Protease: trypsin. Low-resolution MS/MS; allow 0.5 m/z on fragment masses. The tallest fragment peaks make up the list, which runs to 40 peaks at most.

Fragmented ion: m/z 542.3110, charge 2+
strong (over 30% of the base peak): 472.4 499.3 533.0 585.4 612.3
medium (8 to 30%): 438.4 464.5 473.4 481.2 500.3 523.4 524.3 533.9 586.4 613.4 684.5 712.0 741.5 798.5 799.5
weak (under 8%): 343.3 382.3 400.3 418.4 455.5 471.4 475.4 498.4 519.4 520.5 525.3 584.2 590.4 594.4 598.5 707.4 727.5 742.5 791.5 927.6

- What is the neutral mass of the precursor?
  Take the m/z, subtract 1.00728, multiply what remains by 2, and you get 1082.607 Da.

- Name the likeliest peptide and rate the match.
  GVEGGVIPSLR
Probability correct: 0.99

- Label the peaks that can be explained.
  382.3 b5-18, 400.3 b5, 464.5 y9^2+, 472.4 y4, 473.4 y4 isotope, 481.2 b6-18, 499.3 b6, 500.3 b6 isotope, 533.0 parent-18^2+, 585.4 y5, 586.4 y5 isotope, 594.4 b7-18, 612.3 b7, 613.4 b7 isotope, 684.5 y6, 741.5 y7, 742.5 y7 isotope, 798.5 y8, 799.5 y8 isotope, 927.6 y9

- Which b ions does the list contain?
  b5, b6 and b7.

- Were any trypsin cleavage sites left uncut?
  No missed sites.